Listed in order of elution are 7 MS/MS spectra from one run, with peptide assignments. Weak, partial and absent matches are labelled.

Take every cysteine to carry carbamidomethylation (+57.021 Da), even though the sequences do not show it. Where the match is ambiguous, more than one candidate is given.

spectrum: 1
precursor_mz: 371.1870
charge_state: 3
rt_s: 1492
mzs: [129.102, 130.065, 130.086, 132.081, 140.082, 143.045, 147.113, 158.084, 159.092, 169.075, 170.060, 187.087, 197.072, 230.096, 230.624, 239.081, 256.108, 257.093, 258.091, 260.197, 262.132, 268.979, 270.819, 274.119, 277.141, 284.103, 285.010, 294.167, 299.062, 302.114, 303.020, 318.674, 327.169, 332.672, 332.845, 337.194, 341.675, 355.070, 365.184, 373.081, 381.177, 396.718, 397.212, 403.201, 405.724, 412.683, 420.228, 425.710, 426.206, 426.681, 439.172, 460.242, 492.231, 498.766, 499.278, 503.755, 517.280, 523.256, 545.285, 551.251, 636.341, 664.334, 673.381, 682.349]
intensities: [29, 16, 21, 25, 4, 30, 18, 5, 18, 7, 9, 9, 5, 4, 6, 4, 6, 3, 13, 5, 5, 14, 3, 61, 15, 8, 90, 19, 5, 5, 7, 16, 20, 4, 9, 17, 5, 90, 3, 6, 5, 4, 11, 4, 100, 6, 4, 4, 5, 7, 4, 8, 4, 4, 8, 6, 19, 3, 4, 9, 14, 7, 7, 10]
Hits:
1) DWHRPCLK 99%
Modifications: only the fixed ones
Chemical formula: C49H74N16O12S
Bonds covered: 7 of 7
Source protein: Cysteine-rich protein 1 (CRIP1, P50238)
Assigned peaks: 405.724 -> y_6++, 274.119 -> a_2, 129.102 -> y_1-H2O, 130.086 -> y_1-NH3, 517.280 -> y_4, 147.113 -> y_1, 159.092 -> immonium W, 337.194 -> y_5++, 397.212 -> y_6-NH3++, 551.251 -> int HRPC, 332.845 -> y_7+++, 284.103 -> b_2-H2O, 673.381 -> y_5, 426.681 -> b_6++, 302.114 -> b_2, 260.197 -> y_2, 439.172 -> b_3, 403.201 -> y_3-NH3, 420.228 -> y_3, 498.766 -> y_7++, 270.819 -> y_6+++, 365.184 -> parent-H2O+++

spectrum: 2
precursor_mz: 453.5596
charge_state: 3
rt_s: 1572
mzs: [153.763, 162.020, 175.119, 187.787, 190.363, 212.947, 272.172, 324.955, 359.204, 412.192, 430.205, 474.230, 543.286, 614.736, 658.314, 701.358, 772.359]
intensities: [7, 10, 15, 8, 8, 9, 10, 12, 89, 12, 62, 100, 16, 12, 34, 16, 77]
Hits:
1) RGESLDNLDSPR 99%
Modifications: none
Chemical formula: C54H91N19O22
Bonds covered: 8 of 11
Source protein: LIM domain only protein 7 (LMO7, Q8WWI1)
Assigned peaks: 474.230 -> y_4, 359.204 -> y_3, 772.359 -> b_7, 430.205 -> b_4, 658.314 -> b_6, 543.286 -> b_5, 701.358 -> y_6, 175.119 -> y_1, 412.192 -> b_4-H2O, 272.172 -> y_2

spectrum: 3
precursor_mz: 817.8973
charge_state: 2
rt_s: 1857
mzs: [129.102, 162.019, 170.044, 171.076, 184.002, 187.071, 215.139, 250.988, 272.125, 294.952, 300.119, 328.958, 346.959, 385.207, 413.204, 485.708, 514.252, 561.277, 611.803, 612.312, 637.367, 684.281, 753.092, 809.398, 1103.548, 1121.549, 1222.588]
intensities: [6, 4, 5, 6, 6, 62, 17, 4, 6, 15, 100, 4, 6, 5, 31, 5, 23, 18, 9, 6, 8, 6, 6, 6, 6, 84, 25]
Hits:
1) (ac)-AGELTPEEEAQYKK 90%
Modifications: acetylation on the N-terminus
Chemical formula: C71H111N17O27
Bonds covered: 5 of 13
Source protein: Calmodulin-like protein 5 (CALML5, Q9NZT1)
Assigned peaks: 300.119 -> b_3, 1121.549 -> y_9, 187.071 -> int GE, 413.204 -> b_4, 1222.588 -> y_10, 514.252 -> b_5, 561.277 -> y_9++, 215.139 -> int LT, 611.803 -> y_10++, 637.367 -> y_5, 171.076 -> b_2, 1103.548 -> y_9-H2O, 129.102 -> y_1-H2O, 272.125 -> a_3, 684.281 -> int PEEEAQ, 385.207 -> a_4

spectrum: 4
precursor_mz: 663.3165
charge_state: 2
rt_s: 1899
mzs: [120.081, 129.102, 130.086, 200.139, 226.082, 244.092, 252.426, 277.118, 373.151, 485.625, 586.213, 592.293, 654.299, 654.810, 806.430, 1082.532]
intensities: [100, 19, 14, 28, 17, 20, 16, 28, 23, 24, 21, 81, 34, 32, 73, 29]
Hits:
1) QDFETLSQETK 75%
Assigned peaks: 120.081 -> immonium F, 592.293 -> y_5, 806.430 -> y_7, 654.299 -> parent-H2O++, 654.810 -> parent-NH3++, 1082.532 -> y_9, 277.118 -> int FE, 373.151 -> b_3-H2O, 244.092 -> b_2, 129.102 -> y_1-H2O, 226.082 -> b_2-H2O, 130.086 -> y_1-NH3

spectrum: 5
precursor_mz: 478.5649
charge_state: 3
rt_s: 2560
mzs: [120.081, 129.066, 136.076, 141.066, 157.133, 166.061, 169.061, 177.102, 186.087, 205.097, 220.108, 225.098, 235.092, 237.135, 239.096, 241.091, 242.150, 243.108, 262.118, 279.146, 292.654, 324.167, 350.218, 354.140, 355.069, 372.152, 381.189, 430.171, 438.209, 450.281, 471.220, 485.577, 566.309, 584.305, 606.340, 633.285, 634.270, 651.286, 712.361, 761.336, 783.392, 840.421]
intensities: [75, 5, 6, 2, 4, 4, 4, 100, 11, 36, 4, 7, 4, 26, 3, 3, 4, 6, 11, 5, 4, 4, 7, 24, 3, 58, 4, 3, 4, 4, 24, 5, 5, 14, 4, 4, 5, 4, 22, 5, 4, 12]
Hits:
1) GFGFGQGAGALVHSE 99%
Modifications: none
Chemical formula: C64H92N18O20
Bonds covered: 9 of 14
Source protein: Cysteine and glycine-rich protein 1 (CSRP1, P21291)
Assigned peaks: 177.102 -> a_2, 120.081 -> immonium F, 372.152 -> y_3, 205.097 -> b_2, 237.135 -> int VH, 354.140 -> y_3-H2O, 471.220 -> y_4, 712.361 -> y_7, 584.305 -> y_5, 840.421 -> y_9, 186.087 -> int GQ, 262.118 -> b_3, 350.218 -> int LVH, 225.098 -> int HS, 243.108 -> int GQG, 129.066 -> int GA, 761.336 -> b_9-H2O, 634.270 -> b_7-NH3, 651.286 -> b_7, 633.285 -> b_7-H2O, 235.092 -> y_2, 783.392 -> y_8, 242.150 -> int GAL, 292.654 -> y_5++, 324.167 -> int VHS

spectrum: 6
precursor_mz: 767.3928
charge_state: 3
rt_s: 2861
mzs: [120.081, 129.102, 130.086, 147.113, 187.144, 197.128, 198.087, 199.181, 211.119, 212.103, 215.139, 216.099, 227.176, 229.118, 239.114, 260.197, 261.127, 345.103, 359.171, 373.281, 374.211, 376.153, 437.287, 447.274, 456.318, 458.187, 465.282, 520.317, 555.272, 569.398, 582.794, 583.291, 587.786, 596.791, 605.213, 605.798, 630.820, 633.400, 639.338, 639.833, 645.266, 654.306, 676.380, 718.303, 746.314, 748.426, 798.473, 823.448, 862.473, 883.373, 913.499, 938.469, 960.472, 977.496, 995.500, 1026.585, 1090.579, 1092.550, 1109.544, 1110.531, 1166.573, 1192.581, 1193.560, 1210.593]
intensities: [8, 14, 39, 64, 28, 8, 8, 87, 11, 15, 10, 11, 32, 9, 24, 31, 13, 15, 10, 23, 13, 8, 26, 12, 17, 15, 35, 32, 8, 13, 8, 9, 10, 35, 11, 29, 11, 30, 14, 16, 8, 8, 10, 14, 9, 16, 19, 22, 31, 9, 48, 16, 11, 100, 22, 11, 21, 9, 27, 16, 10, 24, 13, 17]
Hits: not identified
A peptide near this m/z would explain some peaks: IITHPNFNGNTLDNDIM(ox)LIK (3+, m/z 767.06): 147.113 -> y_1, 227.176 -> b_2, 260.197 -> y_2, 373.281 -> y_3, 465.282 -> b_4, 520.317 -> y_4, 633.400 -> y_5, 676.380 -> b_6, 748.426 -> y_6, 823.448 -> b_7, 862.473 -> y_7, 977.496 -> y_8, 1090.579 -> y_9

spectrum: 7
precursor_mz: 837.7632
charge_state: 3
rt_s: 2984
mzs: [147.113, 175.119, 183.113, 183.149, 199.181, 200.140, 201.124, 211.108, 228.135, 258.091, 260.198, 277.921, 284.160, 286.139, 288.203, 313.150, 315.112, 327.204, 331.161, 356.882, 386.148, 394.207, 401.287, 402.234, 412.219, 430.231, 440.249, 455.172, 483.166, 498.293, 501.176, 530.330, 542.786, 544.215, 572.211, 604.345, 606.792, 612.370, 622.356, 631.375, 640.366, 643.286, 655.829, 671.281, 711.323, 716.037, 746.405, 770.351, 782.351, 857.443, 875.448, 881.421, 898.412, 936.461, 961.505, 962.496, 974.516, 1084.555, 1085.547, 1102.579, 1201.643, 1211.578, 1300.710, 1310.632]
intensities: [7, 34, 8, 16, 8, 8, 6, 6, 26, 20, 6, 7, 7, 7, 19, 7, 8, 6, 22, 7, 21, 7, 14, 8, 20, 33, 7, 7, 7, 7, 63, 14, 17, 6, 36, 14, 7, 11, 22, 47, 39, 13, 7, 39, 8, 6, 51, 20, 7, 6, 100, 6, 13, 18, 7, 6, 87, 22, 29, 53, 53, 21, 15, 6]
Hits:
1) VTTGAPIPCGADAVVQVEDTELIR 99%
Modifications: only the fixed ones
Chemical formula: C107H179N29O38S
Bonds covered: 14 of 23
Source protein: Gephyrin (GPHN, Q9NQX3)
Assigned peaks: 875.448 -> y_7, 974.516 -> y_8, 501.176 -> int PCGAD, 1102.579 -> y_9, 1201.643 -> y_10, 746.405 -> y_6, 631.375 -> y_5, 640.366 -> b_7, 572.211 -> int PCGADA, 175.119 -> y_1, 430.231 -> b_5, 1085.547 -> y_9-NH3, 228.135 -> int VQ, 331.161 -> int TTGA, 622.356 -> b_7-H2O, 1084.555 -> y_9-H2O, 1211.578 -> b_13, 386.148 -> int PCGA, 258.091 -> int PC, 412.219 -> b_5-H2O, 288.203 -> y_2, 936.461 -> y_17++, 542.786 -> y_9-H2O++, 1300.710 -> y_11, 530.330 -> y_4, 401.287 -> y_3, 612.370 -> a_7, 183.113 -> b_2-H2O, 315.112 -> int PCG, 402.234 -> a_5, 200.140 -> int VQ-CO, 284.160 -> b_3-H2O, 286.139 -> int DAV, 1310.632 -> b_14, 327.204 -> int VVQ, 857.443 -> y_7-H2O, 201.124 -> b_2

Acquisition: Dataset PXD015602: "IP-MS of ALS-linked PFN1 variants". This one is from Homo sapiens. Sample details: extract: immunoprecipitation of PFN1; genotype: wild-type PFN1. Protease: trypsin. Instrument and fragmentation method: Q Exactive, HCD.